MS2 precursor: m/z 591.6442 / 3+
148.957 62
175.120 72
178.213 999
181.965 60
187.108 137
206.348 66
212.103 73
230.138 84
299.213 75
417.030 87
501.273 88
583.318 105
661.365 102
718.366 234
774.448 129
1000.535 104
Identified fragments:
175.120 y(1)
661.365 y(5)
774.448 y(6)
1000.535 y(8)
Top candidate: NSK[GG]TDIPELELFPR, 90%
Modifications: a diglycine remnant of ubiquitin on K3
Molecular formula: C78H125N21O26
Theoretical neutral mass: 1771.9105 Da
Precursor error: +0.2 ppm
Explained intensity: 16%
Bond coverage: 4 of 13
Precursor neutral mass: 1771.911 Da
Stretches of unproven order: N1-I6, P7-E8, E10-P13

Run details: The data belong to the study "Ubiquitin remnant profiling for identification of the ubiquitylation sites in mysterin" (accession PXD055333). The sample was sourced from Homo sapiens. Proteolysis was carried out with trypsin. Spectra were acquired by HCD fragmentation; the instrument was Orbitrap Fusion Lumos.